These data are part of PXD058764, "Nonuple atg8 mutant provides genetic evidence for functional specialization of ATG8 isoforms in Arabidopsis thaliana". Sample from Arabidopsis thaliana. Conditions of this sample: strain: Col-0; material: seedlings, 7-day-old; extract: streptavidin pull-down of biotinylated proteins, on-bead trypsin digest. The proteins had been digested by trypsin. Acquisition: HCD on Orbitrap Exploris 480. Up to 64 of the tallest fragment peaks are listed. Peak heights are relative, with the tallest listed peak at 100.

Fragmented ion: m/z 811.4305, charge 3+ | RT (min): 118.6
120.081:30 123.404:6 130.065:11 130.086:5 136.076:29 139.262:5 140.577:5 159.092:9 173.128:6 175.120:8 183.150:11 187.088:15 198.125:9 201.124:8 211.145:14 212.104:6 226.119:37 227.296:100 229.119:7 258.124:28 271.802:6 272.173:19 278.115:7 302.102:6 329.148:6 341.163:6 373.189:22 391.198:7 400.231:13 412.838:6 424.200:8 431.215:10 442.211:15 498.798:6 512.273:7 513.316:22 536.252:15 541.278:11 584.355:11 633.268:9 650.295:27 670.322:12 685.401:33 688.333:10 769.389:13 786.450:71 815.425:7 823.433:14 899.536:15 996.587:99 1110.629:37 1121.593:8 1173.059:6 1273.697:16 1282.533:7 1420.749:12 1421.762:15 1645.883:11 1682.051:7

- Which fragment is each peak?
  175.120 [y1], 272.173 [y2], 400.231 [y3], 513.316 [y4], 584.355 [y5], 685.401 [y6], 786.450 [y7], 899.536 [y8], 996.587 [y9], 498.798 [y9++], 1110.629 [y10], 1273.697 [y11], 1420.749 [y12], 1645.883 [y14], 823.433 [y14++], 258.124 [b2], 688.333 [b6], 341.163 [b3-H2O], 442.211 [b4-H2O], 541.278 [b5-H2O], 670.322 [b6-H2O], 769.389 [b7-H2O], 173.128 [int TV-CO], 183.150 [int PL-CO], 198.125 [int PQ-CO], 201.124 [int TV], 211.145 [int PL], 212.104 [int NP], 226.119 [int PQ], 229.119 [int VE], 278.115 [int YN], 373.189 [int PQF], 431.215 [int TTVE], 536.252 [int PQFY], 650.295 [int PQFYN], 120.081 [imm. F], 136.076 [imm. Y], 159.092 [imm. W], 1421.762 [y12 13C]

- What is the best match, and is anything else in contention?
  AWTTVEVPQFYNPLTTALQPR
Reliability: probable
Next best: n/a

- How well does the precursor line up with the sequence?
  The computed m/z is 811.4251; the error is therefore +6.6 ppm.

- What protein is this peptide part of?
  Bms1-type G domain-containing protein (AXX17_At1g06360, A0A178WK84), residues 1004 to 1024 (shared; other genes: 5).

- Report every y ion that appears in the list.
  y1, y2, y3, y4, y5, y6, y7, y8, y9, y10, y11, y12 and y14.

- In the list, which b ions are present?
  b2 and b6.